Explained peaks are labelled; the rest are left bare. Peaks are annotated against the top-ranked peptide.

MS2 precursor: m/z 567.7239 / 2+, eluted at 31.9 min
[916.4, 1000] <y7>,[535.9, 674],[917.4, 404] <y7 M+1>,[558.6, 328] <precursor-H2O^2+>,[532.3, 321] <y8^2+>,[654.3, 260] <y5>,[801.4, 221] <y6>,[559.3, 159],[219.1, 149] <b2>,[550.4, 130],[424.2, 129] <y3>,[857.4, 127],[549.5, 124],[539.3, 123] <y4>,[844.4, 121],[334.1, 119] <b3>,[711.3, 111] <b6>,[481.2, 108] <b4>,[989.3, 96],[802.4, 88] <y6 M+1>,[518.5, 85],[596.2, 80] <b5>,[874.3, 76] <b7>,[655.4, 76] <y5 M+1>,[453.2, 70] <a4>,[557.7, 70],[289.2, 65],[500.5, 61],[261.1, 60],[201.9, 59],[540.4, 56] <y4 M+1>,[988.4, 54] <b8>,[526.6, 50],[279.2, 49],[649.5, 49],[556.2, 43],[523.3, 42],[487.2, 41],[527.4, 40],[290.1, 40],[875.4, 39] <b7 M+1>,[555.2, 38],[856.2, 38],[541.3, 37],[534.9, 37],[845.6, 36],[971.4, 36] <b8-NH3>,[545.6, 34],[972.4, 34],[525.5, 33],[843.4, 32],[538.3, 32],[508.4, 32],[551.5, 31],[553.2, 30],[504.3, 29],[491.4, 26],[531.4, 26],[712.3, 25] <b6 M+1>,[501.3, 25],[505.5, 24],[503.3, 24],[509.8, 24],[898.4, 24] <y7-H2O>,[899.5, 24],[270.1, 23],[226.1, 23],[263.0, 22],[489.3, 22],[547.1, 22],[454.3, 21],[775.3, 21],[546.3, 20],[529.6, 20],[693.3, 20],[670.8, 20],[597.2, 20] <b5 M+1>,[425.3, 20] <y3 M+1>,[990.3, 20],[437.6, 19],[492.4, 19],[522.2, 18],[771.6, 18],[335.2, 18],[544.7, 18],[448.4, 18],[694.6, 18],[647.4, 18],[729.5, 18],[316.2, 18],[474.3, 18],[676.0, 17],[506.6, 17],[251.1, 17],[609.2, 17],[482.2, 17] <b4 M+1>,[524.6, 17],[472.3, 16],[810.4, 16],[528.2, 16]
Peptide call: AM[Oxidation]DFDDYNK
How sure: 99%
Error: -0.3 ppm; Share of listed intensity explained: 54%; Backbone bonds with an ion: 8 of 8; Order taken from the database: none

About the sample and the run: Taxon: Clostridioides difficile 050-P50-2011. Recorded for this sample: material: cells (cytoplasmic proteome); genotype: wild type; treatment: high iron; dose: 15 µM iron; time: exponential growth phase; medium: Clostridium difficile minimal medium (CDMM). Enzymatic digestion was performed using trypsin. The mass spectrometer used was LTQ Orbitrap Elite, with CID as the fragmentation method. MS2 resolution: low (0.5 m/z tolerance).